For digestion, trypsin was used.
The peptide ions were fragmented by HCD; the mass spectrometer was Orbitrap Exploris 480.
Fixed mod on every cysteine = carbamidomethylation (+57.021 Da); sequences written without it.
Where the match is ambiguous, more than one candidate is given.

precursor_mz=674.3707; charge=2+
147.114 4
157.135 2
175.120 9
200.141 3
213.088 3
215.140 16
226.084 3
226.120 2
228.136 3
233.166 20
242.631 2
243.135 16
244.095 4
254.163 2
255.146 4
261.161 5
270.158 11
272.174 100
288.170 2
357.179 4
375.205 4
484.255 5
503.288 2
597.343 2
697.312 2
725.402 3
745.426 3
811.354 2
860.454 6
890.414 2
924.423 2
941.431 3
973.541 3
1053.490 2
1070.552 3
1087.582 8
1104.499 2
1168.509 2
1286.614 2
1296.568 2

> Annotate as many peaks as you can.
147.11	y1
503.29	y4
745.43	y6
860.45	y7
973.54	y8
1087.58	y9
261.16	b2
375.21	b3
1070.55	y9-NH3
233.17	a2
357.18	int. DQI

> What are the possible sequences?
FINLDNKDQIK [0.99]

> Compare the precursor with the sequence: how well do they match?
The calculated value is m/z 674.3670, and the resulting error is +5.5 ppm.

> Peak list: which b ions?
b2 and b3.

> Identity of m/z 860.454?
m/z 860.454 is labelled y7, which refers to the last 7 residues (DNKDQIK), charge 1+.

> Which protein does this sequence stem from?
Zonadhesin-like (A0A8R2R4Q9), residues 3655 to 3665; it is shared, with other genes numbering 1.